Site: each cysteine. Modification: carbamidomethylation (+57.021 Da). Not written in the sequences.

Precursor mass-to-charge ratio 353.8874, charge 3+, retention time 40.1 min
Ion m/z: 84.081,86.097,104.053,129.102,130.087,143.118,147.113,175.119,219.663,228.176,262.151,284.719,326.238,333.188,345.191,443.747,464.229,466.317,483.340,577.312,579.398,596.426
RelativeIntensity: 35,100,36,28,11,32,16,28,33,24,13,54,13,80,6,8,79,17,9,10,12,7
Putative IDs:
#1 KRVVLMASR | 0.99
Mods: none
Intensity explained: 66%
Backbone bonds with an ion: 5 of 8
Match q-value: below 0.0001
Protein match: Formyltetrahydrofolate deformylase (purU-II, Q88N49)
Location: 87-95
Neutral mass: 1058.640 Da
Matched peaks:
imm(K-NH3)	84.081
imm(L/I)	86.097
imm(M)	104.053
y1	175.119
y2	262.151
y3	333.188
y4	464.229
b4-NH3	466.317
b4	483.340
y5	577.312
b5-NH3	579.398
b5	596.426

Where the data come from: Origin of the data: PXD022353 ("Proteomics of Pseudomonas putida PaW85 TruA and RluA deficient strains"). The origin of the sample is Pseudomonas putida KT2440. Conditions of this sample: strain: PaW85 (KT2440 isogenic); material: whole cells; genotype: rluA deletion; medium: M9 glucose + casamino acids; time: mid-log phase. Protease used: trypsin. MS instrument: LTQ Orbitrap XL.